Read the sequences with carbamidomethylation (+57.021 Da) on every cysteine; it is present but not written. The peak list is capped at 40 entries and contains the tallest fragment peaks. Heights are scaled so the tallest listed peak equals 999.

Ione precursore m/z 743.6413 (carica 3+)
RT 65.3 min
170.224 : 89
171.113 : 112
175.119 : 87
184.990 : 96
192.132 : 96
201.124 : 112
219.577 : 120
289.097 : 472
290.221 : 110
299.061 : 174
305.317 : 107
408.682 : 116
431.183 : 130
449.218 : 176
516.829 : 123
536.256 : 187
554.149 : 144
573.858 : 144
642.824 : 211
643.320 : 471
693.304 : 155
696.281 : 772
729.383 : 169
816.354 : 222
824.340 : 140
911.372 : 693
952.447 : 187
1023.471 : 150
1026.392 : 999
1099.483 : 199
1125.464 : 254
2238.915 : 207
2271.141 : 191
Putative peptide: LGLCEDQCQVDSQCSGNMK - 0.99
Calculated mass: 2227.8966 Da | Explained intensity: 53% | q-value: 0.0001 | Observed mass: 2227.902 Da | Residues the ladder does not order: L1-G2, L3-Q7, C8-Q9, G16-K19
Matched peaks: 449.218 = y4, 536.256 = y5, 696.281 = y6, 824.340 = y7, 911.372 = y8, 1026.392 = y9, 1125.464 = y10, 171.113 = b2, 816.354 = b7, 289.097 = internal-QC

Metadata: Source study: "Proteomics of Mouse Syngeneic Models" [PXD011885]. Taxon: Mus musculus. The sample: strain: 4T1; tumor type: breast cancer; extract: membrane-enriched fraction. Protease used: trypsin. Spectra from Q Exactive, fragmentation method HCD.